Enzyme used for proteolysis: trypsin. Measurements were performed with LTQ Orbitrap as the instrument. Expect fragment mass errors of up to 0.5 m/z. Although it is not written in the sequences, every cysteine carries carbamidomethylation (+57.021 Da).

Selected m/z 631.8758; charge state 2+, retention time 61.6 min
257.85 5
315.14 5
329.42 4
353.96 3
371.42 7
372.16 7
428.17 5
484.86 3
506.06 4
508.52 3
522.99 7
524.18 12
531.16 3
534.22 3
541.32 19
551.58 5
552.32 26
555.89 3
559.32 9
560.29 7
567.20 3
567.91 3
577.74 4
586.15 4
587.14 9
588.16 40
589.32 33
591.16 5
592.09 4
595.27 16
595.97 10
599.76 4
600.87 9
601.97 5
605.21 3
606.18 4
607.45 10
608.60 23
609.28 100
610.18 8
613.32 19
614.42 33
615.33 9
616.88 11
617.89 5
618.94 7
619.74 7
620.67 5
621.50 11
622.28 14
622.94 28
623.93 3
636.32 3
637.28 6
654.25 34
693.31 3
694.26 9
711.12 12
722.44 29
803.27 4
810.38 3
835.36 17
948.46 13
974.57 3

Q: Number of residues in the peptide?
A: Length: 13 residues.

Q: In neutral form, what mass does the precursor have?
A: 1261.737 Da [(m/z − 1.00728) × 2].

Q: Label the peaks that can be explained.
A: {"552.32": "y6", "609.28": "y7", "722.44": "y8", "835.36": "y9", "948.46": "y10", "588.16": "y12^2", "315.14": "b3", "428.17": "b4", "541.32": "b5", "654.25": "b6", "711.12": "b7", "534.22": "y6-H2O", "591.16": "y7-H2O", "524.18": "b5-NH3", "636.32": "b6-H2O", "637.28": "b6-NH3", "693.31": "b7-H2O", "694.26": "b7-NH3", "622.94": "prec-H2O^2", "610.18": "y7 13C"}

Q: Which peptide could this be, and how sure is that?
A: {"SNILLLGPTGSGK(+6)": 0.99}